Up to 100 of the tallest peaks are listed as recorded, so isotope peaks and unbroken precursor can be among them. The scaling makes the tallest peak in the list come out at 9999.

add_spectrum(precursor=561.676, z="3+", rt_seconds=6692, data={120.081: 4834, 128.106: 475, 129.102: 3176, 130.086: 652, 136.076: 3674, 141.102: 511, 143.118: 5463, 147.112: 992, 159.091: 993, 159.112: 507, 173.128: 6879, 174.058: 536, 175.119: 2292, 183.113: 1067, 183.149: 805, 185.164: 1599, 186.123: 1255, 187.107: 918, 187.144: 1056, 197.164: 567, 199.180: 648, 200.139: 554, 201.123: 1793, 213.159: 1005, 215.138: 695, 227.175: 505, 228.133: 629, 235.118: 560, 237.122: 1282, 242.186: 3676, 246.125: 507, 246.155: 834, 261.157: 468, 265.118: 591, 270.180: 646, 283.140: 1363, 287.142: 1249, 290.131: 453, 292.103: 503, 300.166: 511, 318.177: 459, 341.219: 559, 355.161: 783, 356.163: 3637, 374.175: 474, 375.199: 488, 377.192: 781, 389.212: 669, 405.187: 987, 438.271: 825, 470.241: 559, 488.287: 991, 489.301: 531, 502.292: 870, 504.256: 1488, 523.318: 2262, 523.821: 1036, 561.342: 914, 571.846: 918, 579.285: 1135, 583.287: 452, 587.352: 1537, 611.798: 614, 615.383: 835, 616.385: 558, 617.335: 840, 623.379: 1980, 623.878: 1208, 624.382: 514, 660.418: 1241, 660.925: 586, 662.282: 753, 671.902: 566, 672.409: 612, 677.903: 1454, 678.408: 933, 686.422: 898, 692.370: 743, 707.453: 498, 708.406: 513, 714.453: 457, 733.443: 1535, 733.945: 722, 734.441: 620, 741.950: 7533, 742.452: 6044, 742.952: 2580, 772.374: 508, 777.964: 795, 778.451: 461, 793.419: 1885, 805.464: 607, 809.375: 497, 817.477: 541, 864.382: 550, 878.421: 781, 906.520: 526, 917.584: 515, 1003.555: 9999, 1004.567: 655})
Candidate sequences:
1) SIYVRFPLLRPPPK 0.99
Modified residues: none
Calculated monoisotopic mass: 1682.0032 Da
Explained intensity: 39%
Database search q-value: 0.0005
Peaks accounted for: 120.081 F immonium, 129.102 y1-H2O, 130.086 y1-NH3, 136.076 Y immonium, 147.112 y1, 173.128 a2, 183.113 b2-H2O, 201.123 b2, 341.219 y3, 375.199 b6-NH3++, 438.271 y4, 623.379 b10++, 623.878 b10++ isotope, 624.382 b10++ 2nd isotope, 660.418 y11++, 660.925 y11++ isotope, 671.902 b11++, 672.409 b11++ isotope, 707.453 y6, 733.443 y12-NH3++, 733.945 y12-NH3++ isotope, 734.441 y12-NH3++ 2nd isotope, 741.950 y12++, 742.452 y12++ isotope, 742.952 y12++ 2nd isotope, 917.584 y8

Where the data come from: The sample originates from Mus musculus. Sample conditions: genotype: wild type. The digestion used trypsin. These are HCD spectra acquired on Q Exactive Plus.